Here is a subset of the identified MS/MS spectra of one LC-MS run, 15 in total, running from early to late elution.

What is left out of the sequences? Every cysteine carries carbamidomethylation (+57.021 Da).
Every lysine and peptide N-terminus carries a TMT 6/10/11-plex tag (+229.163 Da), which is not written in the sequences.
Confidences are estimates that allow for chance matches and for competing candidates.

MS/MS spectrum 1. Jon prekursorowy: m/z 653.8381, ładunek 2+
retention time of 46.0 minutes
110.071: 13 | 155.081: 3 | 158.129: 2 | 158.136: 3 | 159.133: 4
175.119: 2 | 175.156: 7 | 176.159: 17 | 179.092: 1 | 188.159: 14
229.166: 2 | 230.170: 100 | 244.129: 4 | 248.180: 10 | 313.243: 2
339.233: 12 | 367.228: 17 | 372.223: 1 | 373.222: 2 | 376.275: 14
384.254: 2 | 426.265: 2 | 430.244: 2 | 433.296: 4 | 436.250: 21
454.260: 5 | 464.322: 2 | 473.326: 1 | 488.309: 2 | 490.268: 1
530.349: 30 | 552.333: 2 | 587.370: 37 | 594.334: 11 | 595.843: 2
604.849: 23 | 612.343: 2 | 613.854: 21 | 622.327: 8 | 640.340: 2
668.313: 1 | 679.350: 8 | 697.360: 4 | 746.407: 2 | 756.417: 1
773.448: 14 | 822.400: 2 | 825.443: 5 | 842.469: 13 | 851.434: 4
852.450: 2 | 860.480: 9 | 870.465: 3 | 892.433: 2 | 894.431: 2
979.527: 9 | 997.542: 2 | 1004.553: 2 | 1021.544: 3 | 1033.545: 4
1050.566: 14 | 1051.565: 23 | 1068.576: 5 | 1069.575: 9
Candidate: HS[Phospho]WGPGK
Confidence: 99%
Fragment assignments:
| m/z | ion |
|---|---|
| 110.071 | H immonium |
| 230.170 | intact tag |
| 339.233 | a1 |
| 367.228 | b1 |
| 376.275 | y1 |
| 433.296 | y2 |
| 436.250 | b2-H3PO4 |
| 530.349 | y3 |
| 587.370 | y4 |
| 604.849 | prec-H3PO4^2 |
| 622.327 | b3-H3PO4 |
| 679.350 | b4-H3PO4 |
| 756.417 | y5-NH3 |
| 773.448 | y5 |
| 842.469 | y6-H3PO4 |

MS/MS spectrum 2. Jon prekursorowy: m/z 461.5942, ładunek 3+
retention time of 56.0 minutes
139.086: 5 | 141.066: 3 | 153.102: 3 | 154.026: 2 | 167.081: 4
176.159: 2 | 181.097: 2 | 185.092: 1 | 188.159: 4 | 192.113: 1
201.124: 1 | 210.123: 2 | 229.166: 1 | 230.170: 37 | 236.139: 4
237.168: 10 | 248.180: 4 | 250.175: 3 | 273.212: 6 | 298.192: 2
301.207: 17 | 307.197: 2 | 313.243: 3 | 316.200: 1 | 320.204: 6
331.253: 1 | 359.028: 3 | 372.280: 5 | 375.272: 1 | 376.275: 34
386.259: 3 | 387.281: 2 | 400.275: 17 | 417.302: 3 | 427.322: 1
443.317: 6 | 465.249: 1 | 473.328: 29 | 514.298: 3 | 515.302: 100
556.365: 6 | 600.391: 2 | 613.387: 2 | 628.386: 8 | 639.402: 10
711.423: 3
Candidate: AVDITT[Phospho]PK
Confidence: 85%
Could also be: AVDIT[Phospho]TPK (confidence 15%)
Too few site-determining ions to place the modification firmly.
Fragment assignments for the leading candidate:
| m/z | ion |
|---|---|
| 230.170 | intact tag |
| 237.168 | y2^2 |
| 273.212 | a1 |
| 301.207 | b1 |
| 372.280 | a2 |
| 376.275 | y1 |
| 400.275 | b2 |
| 473.328 | y2 |
| 515.302 | b3 |
| 556.365 | y3-H3PO4 |
| 600.391 | a4 |
| 628.386 | b4 |
| 711.423 | b5-H2O |

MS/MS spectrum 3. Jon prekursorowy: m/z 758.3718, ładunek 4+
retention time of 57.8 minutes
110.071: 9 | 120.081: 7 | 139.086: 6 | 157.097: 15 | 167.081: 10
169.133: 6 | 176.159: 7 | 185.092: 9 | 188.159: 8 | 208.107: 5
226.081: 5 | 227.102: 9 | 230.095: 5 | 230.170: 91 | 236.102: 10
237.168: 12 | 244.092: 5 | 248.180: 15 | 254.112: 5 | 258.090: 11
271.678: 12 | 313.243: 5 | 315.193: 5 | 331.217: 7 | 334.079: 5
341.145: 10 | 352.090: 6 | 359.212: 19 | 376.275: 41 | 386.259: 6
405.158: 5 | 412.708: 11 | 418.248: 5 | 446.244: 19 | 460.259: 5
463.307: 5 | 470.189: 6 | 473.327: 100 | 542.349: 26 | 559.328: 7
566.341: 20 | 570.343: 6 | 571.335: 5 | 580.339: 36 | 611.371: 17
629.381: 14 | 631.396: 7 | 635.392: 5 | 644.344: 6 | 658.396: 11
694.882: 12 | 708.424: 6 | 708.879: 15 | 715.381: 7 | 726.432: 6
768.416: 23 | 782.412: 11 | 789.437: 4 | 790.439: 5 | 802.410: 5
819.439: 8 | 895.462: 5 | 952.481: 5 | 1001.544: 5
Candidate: ESPTASKPCFPENESSPSS[Phospho]PK
Confidence: 99%
Fragment assignments:
| m/z | ion |
|---|---|
| 120.081 | F immonium |
| 157.097 | int(SP-CO) |
| 167.081 | int(SP-H2O) |
| 185.092 | int(SP) |
| 226.081 | int(EN-H2O) |
| 227.102 | int(PE) |
| 230.095 | int(PC-CO) |
| 230.170 | intact tag |
| 237.168 | y2^2 |
| 244.092 | int(EN) |
| 258.090 | int(PC) |
| 271.678 | y3-H3PO4^2 |
| 315.193 | y4-H3PO4^2 |
| 331.217 | a1 |
| 334.079 | int(PSS[Phospho]-H2O) |
| 341.145 | int(PEN) |
| 352.090 | int(PSS[Phospho]) |
| 359.212 | b1 |
| 376.275 | y1 |
| 405.158 | int(PCF) |
| 412.708 | y5^2 |
| 418.248 | a2 |
| 446.244 | b2 |
| 470.189 | int(PENE) |
| 473.327 | y2 |
| 542.349 | y3-H3PO4 |
| 571.335 | b7-H2O^2 |
| 580.339 | b7^2 |
| 629.381 | y4-H3PO4 |
| 644.344 | b4 |
| 708.879 | b9^2 |
| 715.381 | b5 |
| 726.432 | y5-H3PO4 |
| 782.412 | b10^2 |
| 802.410 | b6 |
| 895.462 | b12^2 |
| 952.481 | b13^2 |

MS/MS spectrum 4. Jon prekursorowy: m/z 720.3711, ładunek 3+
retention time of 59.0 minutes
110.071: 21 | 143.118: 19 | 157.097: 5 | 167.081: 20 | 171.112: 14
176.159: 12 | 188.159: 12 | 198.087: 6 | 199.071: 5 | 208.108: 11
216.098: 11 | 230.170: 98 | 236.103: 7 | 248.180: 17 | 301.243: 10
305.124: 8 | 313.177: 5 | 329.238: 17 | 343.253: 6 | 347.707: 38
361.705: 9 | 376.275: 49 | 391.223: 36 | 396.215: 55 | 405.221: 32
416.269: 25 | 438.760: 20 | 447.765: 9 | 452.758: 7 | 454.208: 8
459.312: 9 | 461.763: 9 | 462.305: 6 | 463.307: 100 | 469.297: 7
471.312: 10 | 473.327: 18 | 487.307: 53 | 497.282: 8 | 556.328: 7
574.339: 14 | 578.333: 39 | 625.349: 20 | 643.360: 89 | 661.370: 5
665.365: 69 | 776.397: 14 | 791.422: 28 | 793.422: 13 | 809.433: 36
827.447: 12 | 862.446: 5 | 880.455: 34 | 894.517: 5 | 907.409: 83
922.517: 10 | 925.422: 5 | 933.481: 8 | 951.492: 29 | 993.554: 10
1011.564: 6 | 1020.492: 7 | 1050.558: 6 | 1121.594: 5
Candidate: VSASS[Phospho]PSLAVASQSDSK
Confidence: 98%
Fragment assignments:
| m/z | ion |
|---|---|
| 143.118 | int(AV-CO) |
| 171.112 | int(AV) |
| 198.087 | int(SQ-H2O) |
| 216.098 | int(SQ) |
| 230.170 | intact tag |
| 301.243 | a1 |
| 329.238 | b1 |
| 376.275 | y1 |
| 416.269 | b2 |
| 459.312 | a3 |
| 463.307 | y2 |
| 469.297 | b3-H2O |
| 487.307 | b3 |
| 556.328 | b4-H2O |
| 574.339 | b4 |
| 578.333 | y3 |
| 643.360 | b5-H3PO4 |
| 665.365 | y4 |
| 776.397 | y5-NH3 |
| 793.422 | y5 |
| 827.447 | b7-H3PO4 |
| 862.446 | y6-H2O |
| 880.455 | y6 |
| 907.409 | b7-H2O |
| 925.422 | b7 |
| 933.481 | y7-H2O |
| 951.492 | y7 |
| 1011.564 | b9-H3PO4 |
| 1020.492 | b8-H2O |
| 1050.558 | y8 |
| 1121.594 | y9 |

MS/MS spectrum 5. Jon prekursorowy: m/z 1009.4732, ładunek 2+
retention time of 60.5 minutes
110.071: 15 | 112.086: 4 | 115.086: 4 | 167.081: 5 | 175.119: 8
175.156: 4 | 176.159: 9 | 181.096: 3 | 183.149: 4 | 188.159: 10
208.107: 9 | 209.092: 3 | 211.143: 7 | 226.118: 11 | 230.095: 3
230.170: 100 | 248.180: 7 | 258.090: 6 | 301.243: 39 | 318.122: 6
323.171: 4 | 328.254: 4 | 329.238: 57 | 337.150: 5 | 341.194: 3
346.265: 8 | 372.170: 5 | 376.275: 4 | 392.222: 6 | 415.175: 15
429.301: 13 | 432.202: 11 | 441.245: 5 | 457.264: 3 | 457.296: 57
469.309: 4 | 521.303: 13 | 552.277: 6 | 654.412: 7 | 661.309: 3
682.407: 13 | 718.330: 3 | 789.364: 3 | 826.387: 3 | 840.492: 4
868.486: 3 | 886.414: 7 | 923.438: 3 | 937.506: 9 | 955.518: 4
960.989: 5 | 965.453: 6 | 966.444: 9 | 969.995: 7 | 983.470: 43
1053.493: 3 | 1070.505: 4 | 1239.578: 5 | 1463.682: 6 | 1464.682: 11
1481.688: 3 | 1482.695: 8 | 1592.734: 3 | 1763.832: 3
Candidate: VQPQWS[Phospho]PPAGTQPCR
Confidence: 90%
Fragment assignments:
| m/z | ion |
|---|---|
| 112.086 | R-NH3 immonium |
| 175.119 | y1 |
| 226.118 | int(QP) |
| 230.095 | int(PC-CO) |
| 230.170 | intact tag |
| 258.090 | int(PC) |
| 301.243 | a1 |
| 318.122 | y2-NH3 |
| 323.171 | int(PPAG) |
| 329.238 | b1 |
| 415.175 | y3-NH3 |
| 429.301 | a2 |
| 432.202 | y3 |
| 457.296 | b2 |
| 552.277 | int(PPAGTQ) |
| 654.412 | a4 |
| 661.309 | y5 |
| 682.407 | b4 |
| 718.330 | y6 |
| 789.364 | y7 |
| 840.492 | a5 |
| 868.486 | b5 |
| 886.414 | y8 |
| 937.506 | b6-H3PO4 |
| 965.453 | y9-H2O |
| 966.444 | y9-NH3 |
| 983.470 | y9 |
| 1463.682 | y13-H3PO4 |

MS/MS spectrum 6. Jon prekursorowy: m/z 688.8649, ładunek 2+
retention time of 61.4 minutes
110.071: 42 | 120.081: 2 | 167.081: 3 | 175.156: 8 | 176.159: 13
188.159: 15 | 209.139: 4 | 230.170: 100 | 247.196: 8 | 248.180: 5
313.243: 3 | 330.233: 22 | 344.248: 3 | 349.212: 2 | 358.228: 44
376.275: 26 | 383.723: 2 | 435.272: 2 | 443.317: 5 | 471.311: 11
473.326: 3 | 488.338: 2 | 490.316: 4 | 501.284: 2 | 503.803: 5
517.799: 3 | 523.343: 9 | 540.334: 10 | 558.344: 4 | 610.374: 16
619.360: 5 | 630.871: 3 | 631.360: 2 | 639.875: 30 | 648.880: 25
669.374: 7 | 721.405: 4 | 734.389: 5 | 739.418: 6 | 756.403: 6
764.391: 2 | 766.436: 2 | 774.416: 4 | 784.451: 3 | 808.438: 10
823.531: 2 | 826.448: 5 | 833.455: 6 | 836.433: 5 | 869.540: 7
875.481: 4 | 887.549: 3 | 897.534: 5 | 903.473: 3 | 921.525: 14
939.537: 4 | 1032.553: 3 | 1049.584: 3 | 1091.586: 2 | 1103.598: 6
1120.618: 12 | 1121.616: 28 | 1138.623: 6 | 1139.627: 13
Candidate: QLS[Phospho]ESFK
Confidence: 99%
Fragment assignments:
| m/z | ion |
|---|---|
| 120.081 | F immonium |
| 230.170 | intact tag |
| 330.233 | a1 |
| 358.228 | b1 |
| 376.275 | y1 |
| 443.317 | a2 |
| 471.311 | b2 |
| 523.343 | y2 |
| 540.334 | b3-H3PO4 |
| 610.374 | y3 |
| 639.875 | prec-H3PO4^2 |
| 669.374 | b4-H3PO4 |
| 721.405 | y4-H2O |
| 739.418 | y4 |
| 756.403 | b5-H3PO4 |
| 808.438 | y5-H3PO4 |
| 903.473 | b6-H3PO4 |
| 921.525 | y6-H3PO4 |

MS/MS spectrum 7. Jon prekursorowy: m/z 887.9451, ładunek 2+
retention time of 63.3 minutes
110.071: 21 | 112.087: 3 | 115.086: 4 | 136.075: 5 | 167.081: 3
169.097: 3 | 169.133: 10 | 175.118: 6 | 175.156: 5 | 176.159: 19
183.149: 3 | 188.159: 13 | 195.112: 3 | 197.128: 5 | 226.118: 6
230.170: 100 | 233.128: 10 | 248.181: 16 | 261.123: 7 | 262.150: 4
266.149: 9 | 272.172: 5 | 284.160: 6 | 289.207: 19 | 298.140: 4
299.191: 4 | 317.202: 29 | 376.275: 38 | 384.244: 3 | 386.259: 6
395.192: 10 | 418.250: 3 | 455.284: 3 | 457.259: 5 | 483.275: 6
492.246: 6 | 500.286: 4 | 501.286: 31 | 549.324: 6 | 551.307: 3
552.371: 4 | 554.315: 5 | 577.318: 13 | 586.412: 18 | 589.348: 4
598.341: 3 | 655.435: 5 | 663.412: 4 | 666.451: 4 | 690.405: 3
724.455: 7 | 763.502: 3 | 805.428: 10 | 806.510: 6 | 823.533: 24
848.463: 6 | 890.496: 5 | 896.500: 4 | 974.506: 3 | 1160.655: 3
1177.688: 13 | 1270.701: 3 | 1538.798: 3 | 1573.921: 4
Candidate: SPYIDGCS[Phospho]PIK
Confidence: 99%
Fragment assignments:
| m/z | ion |
|---|---|
| 136.075 | Y immonium |
| 230.170 | intact tag |
| 289.207 | a1 |
| 317.202 | b1 |
| 376.275 | y1 |
| 386.259 | a2 |
| 549.324 | a3 |
| 577.318 | b3 |
| 586.412 | y3 |
| 655.435 | y4-H3PO4 |
| 690.405 | b4 |
| 805.428 | b5 |

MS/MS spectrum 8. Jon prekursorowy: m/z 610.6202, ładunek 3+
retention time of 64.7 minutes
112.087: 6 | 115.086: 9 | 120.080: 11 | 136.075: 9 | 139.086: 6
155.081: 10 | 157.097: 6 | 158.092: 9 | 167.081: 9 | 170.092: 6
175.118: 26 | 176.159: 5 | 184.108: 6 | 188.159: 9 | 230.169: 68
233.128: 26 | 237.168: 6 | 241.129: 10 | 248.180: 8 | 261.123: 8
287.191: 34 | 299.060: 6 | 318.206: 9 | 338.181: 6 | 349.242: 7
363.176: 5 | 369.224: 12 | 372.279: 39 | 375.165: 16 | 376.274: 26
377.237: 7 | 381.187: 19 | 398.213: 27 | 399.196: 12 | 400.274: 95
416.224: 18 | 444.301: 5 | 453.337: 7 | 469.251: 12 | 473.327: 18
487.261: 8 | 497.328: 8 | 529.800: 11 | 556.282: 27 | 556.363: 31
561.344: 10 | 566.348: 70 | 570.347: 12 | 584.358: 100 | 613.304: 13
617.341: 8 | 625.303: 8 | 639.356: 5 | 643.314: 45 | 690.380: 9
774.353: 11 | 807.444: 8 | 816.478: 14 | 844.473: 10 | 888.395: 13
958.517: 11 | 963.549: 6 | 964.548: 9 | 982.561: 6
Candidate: GLPSPYNMSS[Phospho]APGSR
Confidence: 95%
Fragment assignments:
| m/z | ion |
|---|---|
| 112.087 | R-NH3 immonium |
| 136.075 | Y immonium |
| 155.081 | int(PG) |
| 158.092 | y1-NH3 |
| 175.118 | y1 |
| 230.169 | intact tag |
| 233.128 | int(PY-CO) |
| 261.123 | int(PY) |
| 287.191 | b1 |
| 372.279 | a2 |
| 375.165 | int(PYN) |
| 398.213 | y4-H2O |
| 399.196 | y4-NH3 |
| 400.274 | b2 |
| 416.224 | y4 |
| 469.251 | y5-H2O |
| 487.261 | y5 |
| 497.328 | b3 |
| 556.282 | y6-H3PO4 |
| 556.363 | a4 |
| 566.348 | b4-H2O |
| 584.358 | b4 |
| 643.314 | y7-H3PO4 |
| 774.353 | y8-H3PO4 |
| 816.478 | a6 |
| 844.473 | b6 |
| 888.395 | y9-H3PO4 |
| 958.517 | b7 |

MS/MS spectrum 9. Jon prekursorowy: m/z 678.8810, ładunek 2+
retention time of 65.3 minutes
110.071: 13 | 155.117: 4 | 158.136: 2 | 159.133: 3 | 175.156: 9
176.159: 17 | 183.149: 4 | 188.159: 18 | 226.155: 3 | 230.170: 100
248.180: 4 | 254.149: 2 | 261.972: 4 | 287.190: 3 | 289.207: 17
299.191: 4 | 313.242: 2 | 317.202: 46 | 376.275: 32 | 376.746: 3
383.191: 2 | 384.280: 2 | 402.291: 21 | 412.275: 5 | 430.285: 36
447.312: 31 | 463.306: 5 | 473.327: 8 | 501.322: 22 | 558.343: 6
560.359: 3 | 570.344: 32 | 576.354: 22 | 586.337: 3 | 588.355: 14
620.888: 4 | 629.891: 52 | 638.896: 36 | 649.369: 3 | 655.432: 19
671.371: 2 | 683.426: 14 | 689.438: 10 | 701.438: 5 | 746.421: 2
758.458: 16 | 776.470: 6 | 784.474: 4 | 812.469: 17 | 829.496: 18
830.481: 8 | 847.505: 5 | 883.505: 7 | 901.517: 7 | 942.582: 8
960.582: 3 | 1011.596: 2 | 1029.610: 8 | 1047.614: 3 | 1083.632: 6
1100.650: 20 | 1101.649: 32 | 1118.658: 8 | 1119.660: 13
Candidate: SLAS[Phospho]IEAK
Confidence: 99%
Fragment assignments:
| m/z | ion |
|---|---|
| 230.170 | intact tag |
| 289.207 | a1 |
| 317.202 | b1 |
| 376.275 | y1 |
| 402.291 | a2 |
| 412.275 | b2-H2O |
| 430.285 | b2 |
| 447.312 | y2 |
| 473.327 | a3 |
| 501.322 | b3 |
| 558.343 | y3-H2O |
| 570.344 | b4-H3PO4 |
| 576.354 | y3 |
| 629.891 | prec-H3PO4^2 |
| 683.426 | b5-H3PO4 |
| 689.438 | y4 |
| 758.458 | y5-H3PO4 |
| 812.469 | b6-H3PO4 |
| 829.496 | y6-H3PO4 |
| 883.505 | b7-H3PO4 |
| 942.582 | y7-H3PO4 |

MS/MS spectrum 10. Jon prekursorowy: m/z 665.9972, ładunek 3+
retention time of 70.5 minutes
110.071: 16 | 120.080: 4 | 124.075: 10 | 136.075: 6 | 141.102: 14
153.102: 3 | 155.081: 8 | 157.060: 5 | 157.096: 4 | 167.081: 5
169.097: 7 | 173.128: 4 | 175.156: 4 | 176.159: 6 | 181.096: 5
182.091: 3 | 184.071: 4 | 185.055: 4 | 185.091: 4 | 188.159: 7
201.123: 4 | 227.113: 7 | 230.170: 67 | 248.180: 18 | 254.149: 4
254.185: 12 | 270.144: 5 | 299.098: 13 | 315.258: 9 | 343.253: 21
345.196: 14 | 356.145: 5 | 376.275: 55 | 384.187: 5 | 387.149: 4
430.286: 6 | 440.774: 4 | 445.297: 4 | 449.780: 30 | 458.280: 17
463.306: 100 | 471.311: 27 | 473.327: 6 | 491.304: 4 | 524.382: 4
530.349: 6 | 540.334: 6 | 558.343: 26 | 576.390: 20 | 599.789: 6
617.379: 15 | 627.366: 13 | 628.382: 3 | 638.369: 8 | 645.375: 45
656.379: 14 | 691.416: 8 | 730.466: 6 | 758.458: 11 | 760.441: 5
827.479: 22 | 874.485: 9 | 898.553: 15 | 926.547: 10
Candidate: IQSSLS[Phospho]VNS[Phospho]DISK
Confidence: 99%
Fragment assignments:
| m/z | ion |
|---|---|
| 173.128 | int(SL-CO) |
| 201.123 | int(SL) |
| 230.170 | intact tag |
| 315.258 | a1 |
| 343.253 | b1 |
| 376.275 | y1 |
| 445.297 | y2-H2O |
| 463.306 | y2 |
| 471.311 | b2 |
| 530.349 | a3 |
| 540.334 | b3-H2O |
| 558.343 | b3 |
| 576.390 | y3 |
| 617.379 | a4 |
| 627.366 | b4-H2O |
| 645.375 | b4 |
| 691.416 | y4 |
| 730.466 | a5 |
| 758.458 | b5 |
| 760.441 | y5-H3PO4 |
| 827.479 | b6-H3PO4 |
| 874.485 | y6-H3PO4 |
| 926.547 | b7-H3PO4 |

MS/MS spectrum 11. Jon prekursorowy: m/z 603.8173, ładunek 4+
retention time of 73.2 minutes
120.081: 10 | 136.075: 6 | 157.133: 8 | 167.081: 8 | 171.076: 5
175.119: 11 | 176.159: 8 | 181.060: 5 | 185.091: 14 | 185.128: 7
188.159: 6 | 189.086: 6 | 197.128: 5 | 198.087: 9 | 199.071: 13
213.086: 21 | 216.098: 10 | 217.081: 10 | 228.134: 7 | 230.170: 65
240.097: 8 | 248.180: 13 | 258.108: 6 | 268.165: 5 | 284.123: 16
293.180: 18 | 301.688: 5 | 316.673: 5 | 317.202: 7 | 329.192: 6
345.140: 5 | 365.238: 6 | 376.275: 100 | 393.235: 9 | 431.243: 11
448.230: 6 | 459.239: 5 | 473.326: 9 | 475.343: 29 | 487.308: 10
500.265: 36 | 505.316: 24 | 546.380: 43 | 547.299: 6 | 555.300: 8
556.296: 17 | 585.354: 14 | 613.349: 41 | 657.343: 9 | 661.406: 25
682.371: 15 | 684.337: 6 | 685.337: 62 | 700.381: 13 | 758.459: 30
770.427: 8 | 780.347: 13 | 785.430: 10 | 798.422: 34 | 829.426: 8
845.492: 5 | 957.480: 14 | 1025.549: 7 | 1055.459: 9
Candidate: SNS[Phospho]LSEQLAINTSPDAVK
Confidence: 98%
Fragment assignments:
| m/z | ion |
|---|---|
| 230.170 | intact tag |
| 284.123 | int(PDA) |
| 317.202 | b1 |
| 345.140 | int(SEQ) |
| 376.275 | y1 |
| 431.243 | b2 |
| 475.343 | y2 |
| 500.265 | b3-H3PO4 |
| 546.380 | y3 |
| 613.349 | b4-H3PO4 |
| 661.406 | y4 |
| 700.381 | b5-H3PO4 |
| 758.459 | y5 |
| 780.347 | b5-H2O |
| 829.426 | b6-H3PO4 |
| 845.492 | y6 |
| 957.480 | b7-H3PO4 |
| 1055.459 | b7 |

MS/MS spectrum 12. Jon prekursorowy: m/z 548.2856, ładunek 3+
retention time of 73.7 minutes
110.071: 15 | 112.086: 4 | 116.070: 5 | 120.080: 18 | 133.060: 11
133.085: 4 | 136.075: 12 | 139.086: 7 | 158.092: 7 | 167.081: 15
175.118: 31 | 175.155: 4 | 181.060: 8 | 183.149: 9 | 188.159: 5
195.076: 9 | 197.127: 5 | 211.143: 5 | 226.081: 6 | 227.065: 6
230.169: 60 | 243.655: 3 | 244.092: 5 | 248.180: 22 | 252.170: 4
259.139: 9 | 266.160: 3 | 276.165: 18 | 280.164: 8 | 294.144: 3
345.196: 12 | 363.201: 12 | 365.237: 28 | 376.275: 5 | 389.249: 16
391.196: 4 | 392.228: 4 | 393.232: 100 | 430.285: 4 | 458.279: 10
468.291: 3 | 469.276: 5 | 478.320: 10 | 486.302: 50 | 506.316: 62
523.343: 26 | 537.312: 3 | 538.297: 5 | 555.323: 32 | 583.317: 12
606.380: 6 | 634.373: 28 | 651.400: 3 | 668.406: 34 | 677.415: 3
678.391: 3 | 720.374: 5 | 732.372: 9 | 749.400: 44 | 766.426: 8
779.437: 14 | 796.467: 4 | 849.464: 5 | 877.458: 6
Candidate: YLQDQLS[Phospho]PLTR
Confidence: 99%
Fragment assignments:
| m/z | ion |
|---|---|
| 112.086 | R-NH3 immonium |
| 136.075 | Y immonium |
| 158.092 | y1-NH3 |
| 175.118 | y1 |
| 183.149 | int(PL-CO) |
| 211.143 | int(PL) |
| 230.169 | intact tag |
| 243.655 | y4^2 |
| 244.092 | int(QD) |
| 259.139 | y2-NH3 |
| 276.165 | y2 |
| 365.237 | a1 |
| 389.249 | y3 |
| 393.232 | b1 |
| 468.291 | y4-H2O |
| 469.276 | y4-NH3 |
| 478.320 | a2 |
| 486.302 | y4 |
| 506.316 | b2 |
| 555.323 | y5-H3PO4 |
| 606.380 | a3 |
| 634.373 | b3 |
| 668.406 | y6-H3PO4 |
| 732.372 | b4-NH3 |
| 749.400 | b4 |
| 796.467 | y7-H3PO4 |
| 849.464 | a5 |
| 877.458 | b5 |

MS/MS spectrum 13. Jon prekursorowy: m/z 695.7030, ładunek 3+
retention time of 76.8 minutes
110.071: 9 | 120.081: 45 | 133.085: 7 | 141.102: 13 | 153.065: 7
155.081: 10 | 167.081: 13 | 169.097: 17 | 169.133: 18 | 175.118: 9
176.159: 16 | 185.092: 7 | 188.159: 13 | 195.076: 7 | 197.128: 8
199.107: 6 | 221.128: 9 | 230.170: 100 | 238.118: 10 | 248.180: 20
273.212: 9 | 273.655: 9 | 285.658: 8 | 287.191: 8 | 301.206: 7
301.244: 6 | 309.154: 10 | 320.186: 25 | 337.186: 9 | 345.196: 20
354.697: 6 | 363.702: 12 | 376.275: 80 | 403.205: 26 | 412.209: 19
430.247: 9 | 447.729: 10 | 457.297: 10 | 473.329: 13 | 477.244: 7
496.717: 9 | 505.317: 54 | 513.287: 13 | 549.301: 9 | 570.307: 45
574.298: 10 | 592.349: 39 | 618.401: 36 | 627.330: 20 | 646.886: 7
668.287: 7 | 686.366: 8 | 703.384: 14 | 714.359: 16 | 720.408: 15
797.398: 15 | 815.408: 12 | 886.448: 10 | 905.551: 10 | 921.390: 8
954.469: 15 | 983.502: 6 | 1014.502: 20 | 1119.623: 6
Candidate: AEAS[Phospho]PSSAAVSSLIEK
Confidence: 99%
Fragment assignments:
| m/z | ion |
|---|---|
| 230.170 | intact tag |
| 273.212 | a1 |
| 301.206 | b1 |
| 376.275 | y1 |
| 430.247 | b2 |
| 505.317 | y2 |
| 570.307 | b4-H3PO4 |
| 618.401 | y3 |
| 668.287 | b4 |
| 905.551 | y6 |
| 921.390 | b7-H2O |
| 983.502 | b9-H3PO4 |

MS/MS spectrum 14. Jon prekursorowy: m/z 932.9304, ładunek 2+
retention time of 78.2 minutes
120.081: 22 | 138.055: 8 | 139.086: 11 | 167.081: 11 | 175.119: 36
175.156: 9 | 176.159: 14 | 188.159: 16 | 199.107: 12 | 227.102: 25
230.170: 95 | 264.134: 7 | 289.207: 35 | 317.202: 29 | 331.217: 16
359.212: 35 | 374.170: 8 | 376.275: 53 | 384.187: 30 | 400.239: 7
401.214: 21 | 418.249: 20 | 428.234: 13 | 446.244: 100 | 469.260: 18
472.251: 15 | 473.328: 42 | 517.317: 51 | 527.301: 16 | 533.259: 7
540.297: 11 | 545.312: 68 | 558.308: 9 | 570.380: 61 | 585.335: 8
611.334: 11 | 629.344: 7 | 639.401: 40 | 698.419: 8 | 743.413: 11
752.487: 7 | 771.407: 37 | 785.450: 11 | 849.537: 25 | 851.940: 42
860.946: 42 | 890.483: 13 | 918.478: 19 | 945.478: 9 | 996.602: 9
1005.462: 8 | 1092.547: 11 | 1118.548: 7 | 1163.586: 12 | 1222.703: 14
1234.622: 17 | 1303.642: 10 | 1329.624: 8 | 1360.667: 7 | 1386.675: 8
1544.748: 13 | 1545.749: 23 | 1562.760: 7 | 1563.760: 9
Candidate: SM[Oxidation]S[Phospho]AAFCSLLAPER
Confidence: 99%
Fragment assignments:
| m/z | ion |
|---|---|
| 120.081 | F immonium |
| 175.119 | y1 |
| 230.170 | intact tag |
| 289.207 | a1 |
| 317.202 | b1 |
| 384.187 | y3-NH3 |
| 400.239 | b2-CH4SO |
| 401.214 | y3 |
| 472.251 | y4 |
| 533.259 | b3-H3PO4 |
| 585.335 | y5 |
| 698.419 | y6 |
| 785.450 | y7 |
| 945.478 | y8 |
| 1092.547 | y9 |
| 1163.586 | y10 |
| 1234.622 | y11 |
| 1303.642 | y12-H3PO4 |

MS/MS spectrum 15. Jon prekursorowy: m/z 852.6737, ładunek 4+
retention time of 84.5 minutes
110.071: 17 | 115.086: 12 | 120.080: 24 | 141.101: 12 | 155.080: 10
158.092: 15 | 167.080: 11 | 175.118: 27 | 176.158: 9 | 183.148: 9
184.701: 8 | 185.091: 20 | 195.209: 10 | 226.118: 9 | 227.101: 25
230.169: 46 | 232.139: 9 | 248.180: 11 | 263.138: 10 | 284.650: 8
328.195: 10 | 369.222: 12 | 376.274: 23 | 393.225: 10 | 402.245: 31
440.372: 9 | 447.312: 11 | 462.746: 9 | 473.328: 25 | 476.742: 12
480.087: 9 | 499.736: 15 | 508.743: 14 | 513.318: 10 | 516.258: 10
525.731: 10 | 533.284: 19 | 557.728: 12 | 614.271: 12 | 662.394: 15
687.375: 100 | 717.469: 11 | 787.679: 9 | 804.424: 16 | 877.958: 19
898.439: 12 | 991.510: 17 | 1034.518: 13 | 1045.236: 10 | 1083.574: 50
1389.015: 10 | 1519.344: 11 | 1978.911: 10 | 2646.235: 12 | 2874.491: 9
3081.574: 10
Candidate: RGS[Phospho]M[Oxidation]NNELLSPEFGPVRDPLADGVEGLGR
Confidence: 90%
Fragment assignments:
| m/z | ion |
|---|---|
| 120.080 | F immonium |
| 155.080 | int(GP) |
| 158.092 | y1-NH3 |
| 167.080 | int(SP-H2O) |
| 175.118 | y1 |
| 185.091 | int(SP) |
| 227.101 | int(PE) |
| 230.169 | intact tag |
| 232.139 | y2 |
| 328.195 | y3-NH3 |
| 402.245 | y4 |
| 508.743 | b7-H3PO4^2 |
| 533.284 | y11-H2O^2 |
| 557.728 | b7^2 |
| 614.271 | b8^2 |
| 687.375 | y7 |
| 804.424 | y16^2 |
| 877.958 | y17^2 |
| 1034.518 | y20^2 |
| 1083.574 | y11 |

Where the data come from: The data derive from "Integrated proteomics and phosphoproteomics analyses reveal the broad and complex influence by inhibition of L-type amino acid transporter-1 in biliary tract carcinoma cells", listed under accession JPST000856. The biological material was derived from Homo sapiens. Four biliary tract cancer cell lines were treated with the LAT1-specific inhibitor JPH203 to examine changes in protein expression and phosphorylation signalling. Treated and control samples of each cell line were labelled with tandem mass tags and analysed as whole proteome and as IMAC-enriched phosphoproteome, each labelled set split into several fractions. Sample details: strain: KKU-100; material: biliary tract cancer cells; extract: IMAC phosphopeptide enrichment. Proteins were subjected to digestion with trypsin. The mass spectrometer was Q Exactive.